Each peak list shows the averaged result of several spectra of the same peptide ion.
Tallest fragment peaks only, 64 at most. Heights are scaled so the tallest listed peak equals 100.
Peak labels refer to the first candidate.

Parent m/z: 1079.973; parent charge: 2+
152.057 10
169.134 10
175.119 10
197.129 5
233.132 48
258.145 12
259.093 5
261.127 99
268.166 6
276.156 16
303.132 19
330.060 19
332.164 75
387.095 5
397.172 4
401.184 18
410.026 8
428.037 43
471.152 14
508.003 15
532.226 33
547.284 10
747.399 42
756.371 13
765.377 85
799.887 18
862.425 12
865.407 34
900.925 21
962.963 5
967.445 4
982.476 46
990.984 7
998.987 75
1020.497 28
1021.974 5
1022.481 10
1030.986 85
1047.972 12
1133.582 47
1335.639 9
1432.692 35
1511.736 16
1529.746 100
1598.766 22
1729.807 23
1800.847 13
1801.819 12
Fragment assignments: 197.129 -> b(2)-CH4SO, 233.132 -> a(2), 258.145 -> y(2)-H2O, 261.127 -> b(2), 268.166 -> b(3)-CH4SO, 276.156 -> y(2), 332.164 -> b(3), 397.172 -> int(PPSD), 401.184 -> int(RDE), 532.226 -> b(5)-H3PO4, 547.284 -> y(4), 747.399 -> y(6), 756.371 -> y(14)-H2O 2+, 765.377 -> y(14) 2+, 799.887 -> y(15)-H3PO4 2+, 862.425 -> y(7), 865.407 -> y(16)-H3PO4 2+, 900.925 -> y(17)-H3PO4 2+, 1020.497 -> y(9), 1030.986 -> parent-H3PO4 2+, 1047.972 -> parent-CH4SO 2+, 1133.582 -> y(10), 1335.639 -> y(12), 1432.692 -> y(13), 1511.736 -> y(14)-H2O, 1529.746 -> y(14), 1598.766 -> y(15)-H3PO4, 1729.807 -> y(16)-H3PO4, 1800.847 -> y(17)-H3PO4
Likeliest peptide: M(ox)IAMS(ph)PPSDLSADSIRDEK
Certainty: 0.99
Monoisotopic mass: 2157.9323 Da; Explained intensity: 74%; Bonds covered: 11 of 18; Source protein: Glucose-6-phosphate 1-dehydrogenase (zwf, P0AC53); Position in protein: 246-264; Organism: Escherichia coli

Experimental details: Species sampled: Escherichia coli. Fragmentation was carried out by HCD.